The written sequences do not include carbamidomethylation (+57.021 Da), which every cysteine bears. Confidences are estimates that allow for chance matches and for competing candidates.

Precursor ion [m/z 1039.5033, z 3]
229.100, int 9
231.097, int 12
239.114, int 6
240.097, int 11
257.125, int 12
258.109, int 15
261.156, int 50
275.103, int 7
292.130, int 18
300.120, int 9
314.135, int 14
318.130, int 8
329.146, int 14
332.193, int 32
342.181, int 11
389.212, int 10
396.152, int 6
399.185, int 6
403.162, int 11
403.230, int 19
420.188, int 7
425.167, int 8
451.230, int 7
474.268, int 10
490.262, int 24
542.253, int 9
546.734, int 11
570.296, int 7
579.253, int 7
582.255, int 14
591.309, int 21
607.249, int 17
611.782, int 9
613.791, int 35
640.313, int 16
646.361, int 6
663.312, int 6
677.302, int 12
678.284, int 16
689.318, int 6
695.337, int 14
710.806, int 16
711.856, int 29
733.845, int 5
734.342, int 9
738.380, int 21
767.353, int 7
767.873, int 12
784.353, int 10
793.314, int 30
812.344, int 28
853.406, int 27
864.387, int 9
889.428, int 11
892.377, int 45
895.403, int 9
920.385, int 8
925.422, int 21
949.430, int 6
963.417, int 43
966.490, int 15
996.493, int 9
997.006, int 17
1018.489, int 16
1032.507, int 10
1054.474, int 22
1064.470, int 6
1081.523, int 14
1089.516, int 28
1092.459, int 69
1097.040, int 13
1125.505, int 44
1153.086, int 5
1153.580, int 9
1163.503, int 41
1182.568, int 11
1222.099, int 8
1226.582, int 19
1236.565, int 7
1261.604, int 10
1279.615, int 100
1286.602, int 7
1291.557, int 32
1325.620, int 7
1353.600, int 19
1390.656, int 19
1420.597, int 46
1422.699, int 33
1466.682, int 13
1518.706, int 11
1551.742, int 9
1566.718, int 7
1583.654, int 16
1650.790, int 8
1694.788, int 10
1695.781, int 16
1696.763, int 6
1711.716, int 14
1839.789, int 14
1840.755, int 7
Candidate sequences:
1. TESVEEHIEAPMIVEPVHAENETAAAAGGK, very high, 99%
Molecular formula: C132H210N36O49S
Monoisotopic mass: 3115.4768 Da
Precursor error: +3.6 ppm
Share of listed intensity explained: 37%
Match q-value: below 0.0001
Protein match: Nucleolar protein 16 (CELE_F49E2.5, A0A4V0IJD5)
Location: 839-868
Order not fixed by the main ion series: T1-E2, V4-H7, P16-V17, N21-E22, G28-K30
Annotated peaks: b2 (231.097), internal AAGG (257.125), y3 (261.156), b3-H2O (300.120), b3 (318.130), y4 (332.193), internal EEH (396.152), b4-H2O (399.185), y5 (403.230), internal HIEA (451.230), y6 (474.268), internal PMIVE (570.296), b11^2 (611.782), y13^2 (613.791), y8 (646.361), b12^2 (677.302), y15^2 (711.856), b13^2 (733.845), b13^2 iso1 (734.342), b7 (812.344), y10 (889.428), b8 (925.422), y20^2 (996.493), y11 (1018.489), b9 (1054.474), y12 (1089.516), b10 (1125.505), y23^2 (1153.086), y23^2 iso1 (1153.580), y13 (1226.582), b23^2 (1286.602), b12 (1353.600), y15 (1422.699), b13 (1466.682), y16 (1551.742), y17 (1650.790), b15 (1694.788), b15 iso1 (1695.781)

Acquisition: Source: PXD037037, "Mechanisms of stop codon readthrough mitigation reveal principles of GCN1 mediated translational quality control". The study covers Caenorhabditis elegans and Homo sapiens. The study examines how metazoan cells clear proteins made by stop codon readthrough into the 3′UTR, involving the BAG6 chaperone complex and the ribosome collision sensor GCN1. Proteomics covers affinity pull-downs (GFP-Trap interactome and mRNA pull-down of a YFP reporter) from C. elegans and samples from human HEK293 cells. Proteolysis: trypsin. The mass spectrometer used was Q Exactive HF, with HCD as the fragmentation method.